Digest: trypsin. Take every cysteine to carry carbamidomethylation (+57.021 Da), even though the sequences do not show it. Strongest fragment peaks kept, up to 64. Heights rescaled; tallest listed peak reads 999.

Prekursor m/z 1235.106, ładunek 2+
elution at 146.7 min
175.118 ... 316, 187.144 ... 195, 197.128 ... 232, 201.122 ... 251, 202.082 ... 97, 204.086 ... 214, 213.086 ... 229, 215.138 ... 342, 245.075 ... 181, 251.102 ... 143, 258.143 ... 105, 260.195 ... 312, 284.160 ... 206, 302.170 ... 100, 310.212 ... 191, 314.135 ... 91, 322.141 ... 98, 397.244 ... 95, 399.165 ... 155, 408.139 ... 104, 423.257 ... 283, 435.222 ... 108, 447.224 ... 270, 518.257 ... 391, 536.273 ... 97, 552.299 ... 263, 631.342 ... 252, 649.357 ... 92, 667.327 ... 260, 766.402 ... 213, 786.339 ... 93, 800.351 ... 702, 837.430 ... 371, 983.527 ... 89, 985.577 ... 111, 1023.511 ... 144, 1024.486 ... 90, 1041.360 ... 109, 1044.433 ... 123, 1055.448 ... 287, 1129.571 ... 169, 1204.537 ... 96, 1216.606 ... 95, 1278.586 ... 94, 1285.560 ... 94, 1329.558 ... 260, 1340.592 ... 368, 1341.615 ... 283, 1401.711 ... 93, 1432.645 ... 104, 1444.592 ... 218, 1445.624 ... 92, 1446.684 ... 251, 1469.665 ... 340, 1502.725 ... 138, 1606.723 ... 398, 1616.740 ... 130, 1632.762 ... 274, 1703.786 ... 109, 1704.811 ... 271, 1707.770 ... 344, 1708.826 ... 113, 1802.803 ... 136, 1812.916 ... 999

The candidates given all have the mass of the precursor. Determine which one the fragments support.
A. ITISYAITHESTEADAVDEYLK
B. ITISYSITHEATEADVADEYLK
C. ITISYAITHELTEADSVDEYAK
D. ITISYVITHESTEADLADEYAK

ITISYAITHESTEADAVDEYLK, option A. The matched b and y ions number 17 for A, 10 for B, 6 for C and 1 for D.

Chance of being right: 0.99
Peak annotations: a2 = 187.14 | b2-H2O = 197.13 | b2 = 215.14 | y2 = 260.20 | int(TIS-H2O) = 284.16 | int(TIS) = 302.17 | b3-H2O = 310.21 | int(SYA) = 322.14 | b4-H2O = 397.24 | int(DEY) = 408.14 | y3 = 423.26 | int(ISYA) = 435.22 | y4 = 552.30 | b6-H2O = 631.34 | b6 = 649.36 | y5 = 667.33 | y6 = 766.40 | y7 = 837.43 | y9 = 1023.51 | b10 = 1129.57 | b11 = 1216.61 | y12 = 1340.59 | b13 = 1446.68 | y13 = 1469.67 | y14 = 1606.72 | b15 = 1632.76 | b16 = 1703.79 | y15 = 1707.77 | y16-H2O = 1802.80